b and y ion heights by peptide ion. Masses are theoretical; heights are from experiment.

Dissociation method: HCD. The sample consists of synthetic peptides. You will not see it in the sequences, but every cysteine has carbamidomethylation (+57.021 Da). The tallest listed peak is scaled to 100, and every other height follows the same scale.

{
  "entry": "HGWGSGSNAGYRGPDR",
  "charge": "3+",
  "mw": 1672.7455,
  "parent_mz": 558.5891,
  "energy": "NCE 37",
  "mzs": [768.851, 195.088, 740.340, 647.300, 175.119, 444.220, 618.789, 381.167, 575.273, 387.199, 446.225, 750.324, 503.247, 546.763],
  "intensities": [100, 60, 50, 48, 39, 16, 7, 5, 4, 3, 2, 2, 1, 1],
  "assignment": ["y_15++", "b_2", "y_14++", "y_13++", "y_1", "y_4", "y_12++", "b_3", "y_11++", "y_3", "y_8++", "b_15++", "y_9++", "y_10++"]
}

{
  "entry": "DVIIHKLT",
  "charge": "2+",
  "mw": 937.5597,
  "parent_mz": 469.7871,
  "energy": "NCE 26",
  "mzs": [362.739, 215.103, 611.388, 498.303, 724.472, 328.187, 410.258, 361.245, 706.425, 412.274, 120.066, 819.509, 233.150, 578.330, 441.271, 306.197, 249.655],
  "intensities": [100, 72, 69, 63, 63, 44, 38, 25, 22, 14, 13, 12, 8, 8, 7, 5, 2],
  "assignment": ["y_6++", "b_2", "y_5", "y_4", "y_6", "b_3", "b_7++", "y_3", "b_6", "y_7++", "y_1", "b_7", "y_2", "b_5", "b_4", "y_5++", "y_4++"]
}

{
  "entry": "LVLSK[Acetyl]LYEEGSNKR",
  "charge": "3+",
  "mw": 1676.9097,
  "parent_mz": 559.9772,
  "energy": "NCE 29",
  "mzs": [733.386, 676.844, 213.160, 982.459, 633.328, 1095.543, 819.396, 782.920, 561.310, 690.353, 548.275, 491.733, 175.119, 281.159, 326.244, 345.680, 504.289, 303.214, 417.257, 1265.648],
  "intensities": [100, 48, 31, 25, 17, 16, 15, 13, 12, 11, 8, 5, 4, 2, 2, 2, 2, 1, 1, 1],
  "assignment": ["y_12++", "y_11++", "b_2", "y_8", "y_10++", "y_9", "y_7", "y_13++", "y_5", "y_6", "y_9++", "y_8++", "y_1", "y_5++", "b_3", "y_6++", "y_4", "y_2", "y_3", "y_10"]
}

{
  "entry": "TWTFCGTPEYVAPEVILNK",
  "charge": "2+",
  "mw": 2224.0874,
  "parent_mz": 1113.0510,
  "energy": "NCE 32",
  "mzs": [812.488, 1371.752, 883.525, 288.134, 374.240, 389.182, 487.324, 261.156, 1529.821, 982.593, 586.392, 1145.656, 1689.852, 147.113, 1472.800, 536.250, 686.380, 1274.699, 696.281, 753.302, 854.350],
  "intensities": [100, 98, 60, 51, 30, 26, 26, 25, 18, 17, 16, 14, 9, 6, 6, 5, 5, 5, 4, 4, 4],
  "assignment": ["y_7", "y_12", "y_8", "b_2", "y_3", "b_3", "y_4", "y_2", "y_14", "y_9", "y_5", "y_10", "y_15", "y_1", "y_13", "b_4", "y_12++", "y_11", "b_5", "b_6", "b_7"]
}